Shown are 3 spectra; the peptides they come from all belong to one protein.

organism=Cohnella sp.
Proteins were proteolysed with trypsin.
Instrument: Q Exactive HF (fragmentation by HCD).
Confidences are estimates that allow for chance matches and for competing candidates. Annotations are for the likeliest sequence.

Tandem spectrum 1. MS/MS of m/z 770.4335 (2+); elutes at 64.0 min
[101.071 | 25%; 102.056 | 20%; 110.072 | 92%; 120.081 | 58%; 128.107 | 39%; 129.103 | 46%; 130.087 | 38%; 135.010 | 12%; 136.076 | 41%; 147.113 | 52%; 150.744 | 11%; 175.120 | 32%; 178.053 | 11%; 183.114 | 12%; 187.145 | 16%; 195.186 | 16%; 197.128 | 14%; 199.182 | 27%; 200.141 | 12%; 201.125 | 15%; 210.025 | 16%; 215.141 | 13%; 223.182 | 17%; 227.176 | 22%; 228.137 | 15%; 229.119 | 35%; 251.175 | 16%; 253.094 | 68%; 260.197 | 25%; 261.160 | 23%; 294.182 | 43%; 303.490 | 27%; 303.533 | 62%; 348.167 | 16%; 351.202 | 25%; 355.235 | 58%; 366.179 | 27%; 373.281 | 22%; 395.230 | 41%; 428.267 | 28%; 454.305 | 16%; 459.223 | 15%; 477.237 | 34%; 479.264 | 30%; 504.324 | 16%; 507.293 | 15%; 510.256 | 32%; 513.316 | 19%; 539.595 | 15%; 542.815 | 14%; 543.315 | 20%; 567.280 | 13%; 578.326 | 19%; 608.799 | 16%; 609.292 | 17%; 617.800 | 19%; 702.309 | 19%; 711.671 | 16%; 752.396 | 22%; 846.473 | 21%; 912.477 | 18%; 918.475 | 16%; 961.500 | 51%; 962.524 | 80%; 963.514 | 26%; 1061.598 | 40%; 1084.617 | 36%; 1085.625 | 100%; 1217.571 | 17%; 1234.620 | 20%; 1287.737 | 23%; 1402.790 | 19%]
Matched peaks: immonium H (110.072); y9 (962.524); b2 (253.094); LVAA internal (355.235); immonium F (120.081); y1 (147.113); y1-H2O (129.103); y2 (294.182); y10 (1061.598); y1-NH3 (130.087); b4 (479.264); b3 (366.179); y3 (351.202); immonium E (102.056); b5 (578.326); y13 (1402.790); b3-H2O (348.167)
Peptide: HDLLVAALNEIGFK [99%]

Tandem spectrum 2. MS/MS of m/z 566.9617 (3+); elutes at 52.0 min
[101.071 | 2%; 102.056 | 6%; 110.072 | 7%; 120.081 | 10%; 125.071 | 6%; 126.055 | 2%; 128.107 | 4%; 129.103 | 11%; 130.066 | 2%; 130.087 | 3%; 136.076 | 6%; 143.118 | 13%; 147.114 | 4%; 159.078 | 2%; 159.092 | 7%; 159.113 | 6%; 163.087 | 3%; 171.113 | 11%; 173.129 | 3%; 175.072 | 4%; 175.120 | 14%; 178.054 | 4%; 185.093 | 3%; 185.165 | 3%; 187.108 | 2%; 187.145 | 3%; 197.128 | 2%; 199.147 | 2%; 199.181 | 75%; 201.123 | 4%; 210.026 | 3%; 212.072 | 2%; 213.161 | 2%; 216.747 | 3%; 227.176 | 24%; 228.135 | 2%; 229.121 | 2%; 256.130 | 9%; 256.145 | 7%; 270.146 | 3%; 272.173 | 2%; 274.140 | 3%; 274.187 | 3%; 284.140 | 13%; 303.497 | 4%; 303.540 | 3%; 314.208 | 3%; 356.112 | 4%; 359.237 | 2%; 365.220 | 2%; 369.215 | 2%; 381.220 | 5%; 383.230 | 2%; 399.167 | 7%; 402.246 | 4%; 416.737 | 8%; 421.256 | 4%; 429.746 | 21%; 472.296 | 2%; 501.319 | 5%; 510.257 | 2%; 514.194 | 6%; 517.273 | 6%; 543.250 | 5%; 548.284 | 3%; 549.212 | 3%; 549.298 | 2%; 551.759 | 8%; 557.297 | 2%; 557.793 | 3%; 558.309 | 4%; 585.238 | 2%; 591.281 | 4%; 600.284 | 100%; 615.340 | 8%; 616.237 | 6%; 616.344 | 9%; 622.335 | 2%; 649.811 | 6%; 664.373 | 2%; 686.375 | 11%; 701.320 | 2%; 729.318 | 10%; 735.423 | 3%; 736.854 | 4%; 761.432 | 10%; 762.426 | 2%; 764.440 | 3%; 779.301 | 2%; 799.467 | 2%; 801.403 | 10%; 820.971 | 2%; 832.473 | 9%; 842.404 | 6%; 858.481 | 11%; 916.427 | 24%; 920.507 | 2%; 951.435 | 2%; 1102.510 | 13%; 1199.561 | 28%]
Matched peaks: y10²⁺ (600.284); a2 (199.181); y10 (1199.561); b2 (227.176); y8 (916.427); y1 (175.120); PW internal (284.140); y9 (1102.510); y6 (686.375); y7 (801.403); immonium F (120.081); SSV-H2O internal (256.130); y9²⁺ (551.759); y5 (615.340); immonium W (159.092); immonium H (110.072); PWD internal (399.167); PW-CO internal (256.145); PWDD internal (514.194); SV-CO internal (159.113); y9-NH3²⁺ (543.250); IS internal (201.123); SS internal (175.072); y10-H2O²⁺ (591.281); y3 (421.256); y13²⁺ (736.854); b3 (314.208); SSV internal (274.140); y2 (274.187); IS-CO internal (173.129); b4-H2O (383.230); VP internal (197.128); SV internal (187.108)
Peptide: LISSVPWDDAGHFVR [99%]
Looks chimeric with: HGYEEILPPYIVNR [z=3] - y4 (501.319); b5 (616.237); b6 (729.318); y6 (761.432); b7 (842.404); y7 (858.481)

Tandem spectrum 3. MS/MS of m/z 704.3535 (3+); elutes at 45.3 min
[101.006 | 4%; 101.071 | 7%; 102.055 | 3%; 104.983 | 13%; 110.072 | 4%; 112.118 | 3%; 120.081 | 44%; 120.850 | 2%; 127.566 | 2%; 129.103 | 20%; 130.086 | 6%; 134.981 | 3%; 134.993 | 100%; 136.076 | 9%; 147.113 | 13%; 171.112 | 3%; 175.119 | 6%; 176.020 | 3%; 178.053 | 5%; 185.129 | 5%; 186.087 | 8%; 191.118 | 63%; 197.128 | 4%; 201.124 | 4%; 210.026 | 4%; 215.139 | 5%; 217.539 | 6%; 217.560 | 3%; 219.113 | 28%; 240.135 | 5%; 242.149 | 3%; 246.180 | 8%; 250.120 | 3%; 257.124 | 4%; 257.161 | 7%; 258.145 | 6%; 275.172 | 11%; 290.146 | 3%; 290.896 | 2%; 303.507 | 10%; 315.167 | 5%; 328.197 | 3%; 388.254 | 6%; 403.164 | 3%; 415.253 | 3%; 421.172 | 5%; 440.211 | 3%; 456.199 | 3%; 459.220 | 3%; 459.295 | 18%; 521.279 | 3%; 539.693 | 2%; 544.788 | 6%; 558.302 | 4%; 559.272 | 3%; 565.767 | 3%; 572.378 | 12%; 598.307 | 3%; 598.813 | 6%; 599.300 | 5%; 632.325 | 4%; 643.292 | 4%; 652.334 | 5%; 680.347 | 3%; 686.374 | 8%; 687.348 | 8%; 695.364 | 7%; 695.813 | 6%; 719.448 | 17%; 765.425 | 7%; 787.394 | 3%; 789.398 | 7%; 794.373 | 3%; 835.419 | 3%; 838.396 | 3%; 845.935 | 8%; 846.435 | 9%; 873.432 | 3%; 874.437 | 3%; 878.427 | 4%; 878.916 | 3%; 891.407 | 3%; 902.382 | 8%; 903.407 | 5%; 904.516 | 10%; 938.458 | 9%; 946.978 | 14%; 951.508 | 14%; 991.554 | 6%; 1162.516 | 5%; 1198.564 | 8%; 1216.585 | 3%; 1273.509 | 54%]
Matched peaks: a2 (191.118); immonium F (120.081); b2 (219.113); y1-H2O (129.103); y4 (459.295); y6 (719.448); y17²⁺ (946.978); y1 (147.113); y5 (572.378); y2 (275.172); y8 (904.516); y15²⁺ iso1 (846.435); y17-NH3²⁺ (938.458); y15²⁺ (845.935); immonium Q (101.071); y2-H2O (257.161); y14²⁺ (789.398); y9 (991.554); y1-NH3 (130.086); y3 (388.254); y10-H2O²⁺ (544.788); y2-NH3 (258.145); b4 (421.172); b4-H2O (403.164); b8 (891.407)
Peptide: AFSDIKDNNDSGQFIAIQK [99%]

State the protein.
Aminotransferase (KB449_16280, A0ABT6TII2, Cohnella hashimotonis).

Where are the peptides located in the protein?
AFSDIKDNNDSGQFIAIQK (279-297), HDLLVAALNEIGFK (320-333), LISSVPWDDAGHFVR (372-386).

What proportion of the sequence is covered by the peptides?
48 of its 417 residues (12%).